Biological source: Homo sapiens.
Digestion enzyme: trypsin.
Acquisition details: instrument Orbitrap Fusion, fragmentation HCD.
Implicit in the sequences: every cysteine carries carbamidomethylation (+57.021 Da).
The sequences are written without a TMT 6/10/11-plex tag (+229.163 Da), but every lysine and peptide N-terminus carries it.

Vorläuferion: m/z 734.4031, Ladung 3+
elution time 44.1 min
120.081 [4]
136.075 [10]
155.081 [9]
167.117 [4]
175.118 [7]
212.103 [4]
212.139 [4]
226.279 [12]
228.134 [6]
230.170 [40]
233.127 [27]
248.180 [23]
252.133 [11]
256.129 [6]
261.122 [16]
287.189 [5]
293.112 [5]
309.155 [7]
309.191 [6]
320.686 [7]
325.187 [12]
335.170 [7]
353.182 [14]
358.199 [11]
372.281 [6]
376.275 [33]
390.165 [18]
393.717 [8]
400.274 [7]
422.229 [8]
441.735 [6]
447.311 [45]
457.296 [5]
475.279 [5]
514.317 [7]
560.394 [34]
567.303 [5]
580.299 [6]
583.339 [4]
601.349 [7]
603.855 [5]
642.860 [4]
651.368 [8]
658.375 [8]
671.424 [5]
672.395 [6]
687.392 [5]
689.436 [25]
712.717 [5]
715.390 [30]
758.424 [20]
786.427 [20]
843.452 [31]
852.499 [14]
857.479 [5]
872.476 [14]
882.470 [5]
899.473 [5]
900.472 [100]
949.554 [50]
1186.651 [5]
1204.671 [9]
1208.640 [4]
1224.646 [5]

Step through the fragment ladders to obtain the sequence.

Precursor (3+) at m/z 734.4031: neutral mass 2200.187 Da.

y series from the C-terminal end, starting value H2O + H+ (19.018):
y1 376.275: +357.257 = K(+229.16)
y2 447.311: +71.036 = A
y3 560.394: +113.083 = L/I
y4 689.436: +129.042 = E
y5 852.499: +163.063 = Y
y6 949.554: +97.055 = P
y ion 1204.671: +255.117 = a gap (residues unknown)
Going from the last y ion to the whole peptide (MH+): 996.52 = a gap (residues unknown)

b ladder, starting at 1.007 for a proton, read from the N-terminus:
b1 287.189: +286.182 = G with the terminal +229.16
b2 400.274: +113.085 = L/I
b3 457.296: +57.022 = G
b4 514.317: +57.021 = G
b5 601.349: +87.032 = S
b6 658.375: +57.026 = G
b7 715.390: +57.015 = G
b8 786.427: +71.037 = A
b9 843.452: +57.025 = G
b10 900.472: +57.020 = G

Given the precursor mass, the b ion at 900.472 and the y ion at 1204.671 break bonds that are 97.06 apart: P

Putting the steps together: GLGGSGGAGGP[255.117]PYELAK. This is not a full sequence. Each L may be isoleucine.

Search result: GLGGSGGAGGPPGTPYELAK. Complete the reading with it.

Gap 255.117 -> PGT (255.122)
The whole peptide comes to 2200.189 Da, against 2200.187 measured.

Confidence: confident, 99%
Matched peaks: 900.472 -> b10, 949.554 -> y6, 447.311 -> y2, 230.170 -> intact tag, 560.394 -> y3, 376.275 -> y1, 843.452 -> b9, 715.390 -> b7, 233.127 -> internal-PY-CO, 689.436 -> y4, 786.427 -> b8, 390.165 -> internal-PYE, 261.122 -> internal-PY, 852.499 -> y5, 872.476 -> a10, 353.182 -> internal-PPGT, 252.133 -> internal-GPP, 136.075 -> immonium Y, 1204.671 -> y9, 155.081 -> internal-GP, 658.375 -> b6, 651.368 -> y10²⁺, 400.274 -> b2, 514.317 -> b4, 601.349 -> b5, 309.155 -> internal-GGPP, 228.134 -> internal-LGG, 256.129 -> internal-PGT, 372.281 -> a2, 293.112 -> internal-YE, 475.279 -> y6²⁺, 457.296 -> b3, 287.189 -> b1, 687.392 -> a7, 671.424 -> y4-H2O, 212.103 -> internal-GGP, 642.860 -> y10-NH3²⁺, 583.339 -> b5-H2O